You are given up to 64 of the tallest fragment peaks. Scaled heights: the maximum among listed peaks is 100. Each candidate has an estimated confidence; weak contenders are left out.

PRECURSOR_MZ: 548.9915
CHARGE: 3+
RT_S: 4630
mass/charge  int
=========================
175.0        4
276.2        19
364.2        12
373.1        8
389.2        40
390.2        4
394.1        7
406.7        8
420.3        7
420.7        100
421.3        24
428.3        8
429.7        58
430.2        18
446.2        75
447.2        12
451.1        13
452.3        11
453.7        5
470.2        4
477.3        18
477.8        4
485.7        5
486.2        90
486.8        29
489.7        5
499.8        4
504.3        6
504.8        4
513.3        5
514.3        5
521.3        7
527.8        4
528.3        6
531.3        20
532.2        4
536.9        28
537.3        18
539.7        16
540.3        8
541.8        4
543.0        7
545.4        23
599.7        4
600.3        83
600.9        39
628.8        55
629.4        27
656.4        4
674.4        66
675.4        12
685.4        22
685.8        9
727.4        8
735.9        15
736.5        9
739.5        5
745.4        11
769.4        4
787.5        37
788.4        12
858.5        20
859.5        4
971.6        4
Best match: [TMTpro]-AGGGPTLIEVGLTR, 99%
Theoretical neutral mass: 1643.9531 Da | Error: -0.3 ppm | Share of listed intensity explained: 68% | Bond coverage: 8 of 13 | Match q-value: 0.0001 | Protein: Acetoin dehydrogenase E1 component alpha-subunit (KY5_1919c, A0A291Q633) | Residues: 240-253 | Measured neutral mass: 1643.953 Da | Residues whose order the peaks leave open: A1-T6
Annotation: 175.0 is y1 | 276.2 is y2 | 389.2 is y3 | 390.2 is y3 iso1 | 394.1 is y7 2+ | 420.7 is b7-H2O 2+ | 428.3 is y4-H2O | 429.7 is b7 2+ | 446.2 is y4 | 447.2 is y4 iso1 | 451.1 is y8 2+ | 477.3 is b8-H2O 2+ | 486.2 is b8 2+ | 528.3 is y5-NH3 | 545.4 is y5 | 600.3 is b10 2+ | 628.8 is b11 2+ | 656.4 is y6-H2O | 674.4 is y6 | 675.4 is y6 iso1 | 685.4 is b12 2+ | 735.9 is b13 2+ | 745.4 is b6 | 787.5 is y7 | 788.4 is y7 iso1 | 858.5 is b7 | 859.5 is b7 iso1 | 971.6 is b8

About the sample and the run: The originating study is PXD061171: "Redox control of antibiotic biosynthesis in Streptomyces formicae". The sample originates from Streptomyces formicae. Sample details: material: whole-cell biomass; medium: SFM agar; time: 5 days growth. The proteins underwent trypsin digestion. Acquired on Orbitrap Eclipse with CID. Fragment tolerance: 0.5 m/z.